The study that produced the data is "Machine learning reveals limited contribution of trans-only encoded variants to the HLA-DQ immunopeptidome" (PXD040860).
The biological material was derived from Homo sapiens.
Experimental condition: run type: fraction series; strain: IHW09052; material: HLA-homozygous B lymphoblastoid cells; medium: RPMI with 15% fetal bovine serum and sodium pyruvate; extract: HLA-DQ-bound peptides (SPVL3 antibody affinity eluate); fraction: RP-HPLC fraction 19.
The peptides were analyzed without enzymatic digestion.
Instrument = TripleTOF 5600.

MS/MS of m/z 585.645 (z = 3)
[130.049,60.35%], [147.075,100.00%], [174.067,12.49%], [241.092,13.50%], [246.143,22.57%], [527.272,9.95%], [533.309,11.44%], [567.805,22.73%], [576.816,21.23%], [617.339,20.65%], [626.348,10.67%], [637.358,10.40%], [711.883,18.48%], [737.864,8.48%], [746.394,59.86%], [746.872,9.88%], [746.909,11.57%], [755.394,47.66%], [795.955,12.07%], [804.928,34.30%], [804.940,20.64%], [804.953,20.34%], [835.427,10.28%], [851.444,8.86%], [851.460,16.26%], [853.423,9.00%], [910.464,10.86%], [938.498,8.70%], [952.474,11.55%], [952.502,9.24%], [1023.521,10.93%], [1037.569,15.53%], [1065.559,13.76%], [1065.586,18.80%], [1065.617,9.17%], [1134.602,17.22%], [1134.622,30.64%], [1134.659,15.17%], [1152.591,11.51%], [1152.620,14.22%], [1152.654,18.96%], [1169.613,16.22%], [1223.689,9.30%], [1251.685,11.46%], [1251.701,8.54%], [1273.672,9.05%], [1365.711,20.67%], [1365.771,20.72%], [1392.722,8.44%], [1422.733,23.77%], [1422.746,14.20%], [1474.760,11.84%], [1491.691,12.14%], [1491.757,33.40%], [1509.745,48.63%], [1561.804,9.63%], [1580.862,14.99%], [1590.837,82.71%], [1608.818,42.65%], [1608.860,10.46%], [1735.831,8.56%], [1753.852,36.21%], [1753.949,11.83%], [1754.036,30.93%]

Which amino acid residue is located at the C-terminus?
Glutamine, i.e. Q.

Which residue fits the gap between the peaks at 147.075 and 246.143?
The gap comes to 99.068. The residue that fits is valine (V), residue mass 99.068.

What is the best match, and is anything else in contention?
VPFHRVDTISVNGSVQ [0.99]

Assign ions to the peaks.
[(147.075, "y1 +Q"), (246.143, "y2 +V"), (637.358, "b5"), (851.460, "b7 +VD"), (952.502, "b8 +T"), (1065.586, "b9 +I"), (1152.620, "b10 +S"), (576.816, "b10^2"), (1251.685, "b11 +V"), (626.348, "b11^2"), (1365.711, "b12 +N"), (1422.746, "b13 +G"), (711.883, "b13^2"), (755.394, "b14^2 +S"), (1608.860, "b15 +V"), (804.928, "b15^2"), (130.049, "y1-NH3"), (1134.602, "b10-H2O"), (567.805, "b10-H2O^2"), (617.339, "b11-H2O^2"), (1491.757, "b14-H2O"), (746.394, "b14-H2O^2"), (746.872, "b14-NH3^2"), (1590.837, "b15-H2O"), (1223.689, "a11"), (1580.862, "a15")]

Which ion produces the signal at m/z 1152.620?
The ion b10 accounts for m/z 1152.620: the first 10 residues (VPFHRVDTIS), charge 1+.

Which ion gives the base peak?
m/z 147.075, ion y1, the last residue (Q), charge 1+.

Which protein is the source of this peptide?
Galectin-9B (LGALS9B, Q3B8N2), residues 126 to 141 (other genes whose proteins hold it: 2).

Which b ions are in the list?
b5, b7, b8, b9, b10, b11, b12, b13, b14 and b15.